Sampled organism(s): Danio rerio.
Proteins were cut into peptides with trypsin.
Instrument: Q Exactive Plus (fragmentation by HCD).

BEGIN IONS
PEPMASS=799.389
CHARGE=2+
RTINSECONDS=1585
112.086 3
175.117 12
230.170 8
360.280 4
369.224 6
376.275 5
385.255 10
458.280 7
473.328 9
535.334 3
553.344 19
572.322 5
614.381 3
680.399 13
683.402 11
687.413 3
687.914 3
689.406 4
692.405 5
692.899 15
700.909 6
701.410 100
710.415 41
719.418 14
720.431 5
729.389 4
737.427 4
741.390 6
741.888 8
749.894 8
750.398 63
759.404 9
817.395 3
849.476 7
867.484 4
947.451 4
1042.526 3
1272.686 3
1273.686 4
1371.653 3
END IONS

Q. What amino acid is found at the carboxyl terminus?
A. Arginine, symbol R.

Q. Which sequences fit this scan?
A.
#1 (tmt)-LDRS(ph)PS(ph)PAPLR, 99%

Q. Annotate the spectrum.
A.
| m/z | ion |
|---|---|
| 112.086 | Imm-R-NH3 |
| 175.117 | y1 |
| 230.170 | whole tag |
| 385.255 | y3 |
| 458.280 | b2 |
| 553.344 | y5 |
| 614.381 | b3 |
| 683.402 | b4-H3PO4 |
| 719.418 | y7-H3PO4 |
| 750.398 | precursor-H3PO4(2+) |
| 817.395 | y7 |
| 947.451 | b6-H3PO4 |
| 1042.526 | y9-H3PO4 |

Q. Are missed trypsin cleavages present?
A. Cleavage did not occur after R3; the total is 1.

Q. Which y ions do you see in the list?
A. y1, y3, y5 and y7.

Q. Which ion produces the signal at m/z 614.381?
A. m/z 614.381 is labelled b3, which refers to the first 3 residues (LDR), charge 1+.

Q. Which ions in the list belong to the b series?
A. b2 and b3.